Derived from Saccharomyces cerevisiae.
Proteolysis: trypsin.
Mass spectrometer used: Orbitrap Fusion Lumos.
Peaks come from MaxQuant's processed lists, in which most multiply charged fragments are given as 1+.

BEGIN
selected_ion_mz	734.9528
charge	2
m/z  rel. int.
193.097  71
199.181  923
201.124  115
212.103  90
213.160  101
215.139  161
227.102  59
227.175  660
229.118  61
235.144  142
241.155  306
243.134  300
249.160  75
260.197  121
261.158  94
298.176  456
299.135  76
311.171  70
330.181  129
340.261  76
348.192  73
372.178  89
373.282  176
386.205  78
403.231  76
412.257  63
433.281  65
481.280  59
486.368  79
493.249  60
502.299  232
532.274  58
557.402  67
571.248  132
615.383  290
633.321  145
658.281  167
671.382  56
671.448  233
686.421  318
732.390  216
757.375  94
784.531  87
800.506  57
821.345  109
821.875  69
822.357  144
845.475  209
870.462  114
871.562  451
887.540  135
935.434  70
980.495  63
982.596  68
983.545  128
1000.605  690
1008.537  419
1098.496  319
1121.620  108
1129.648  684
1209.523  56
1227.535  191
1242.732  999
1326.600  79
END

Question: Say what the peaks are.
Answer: {"y2 +LK": 260.197, "y3 +I": 373.282, "y4 +I": 486.368, "y5 +A": 557.402, "y6 +N": 671.448, "y7 +L": 784.531, "y8 +S": 871.562, "y9 +E": 1000.605, "y10 +E": 1129.648, "y11 +L": 1242.732, "b2 +LI": 227.175, "b3 +L": 340.261, "b9": 983.545, "y9-H2O": 982.596, "a2": 199.181, "int. SL": 201.124, "int. LE-CO": 215.139, "int. LE": 243.134, "int. LEE": 372.178, "int. SLNA": 386.205, "int. LNAI": 412.257}

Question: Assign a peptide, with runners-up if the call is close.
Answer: LILEESLNAIILK
Confidence: 99%

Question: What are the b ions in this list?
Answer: b2, b3 and b9.

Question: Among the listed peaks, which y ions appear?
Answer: y2, y3, y4, y5, y6, y7, y8, y9, y10 and y11.

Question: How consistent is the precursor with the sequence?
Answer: The theoretical m/z is 734.9529, which gives an error of -0.1 ppm.

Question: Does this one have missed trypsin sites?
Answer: No site was missed.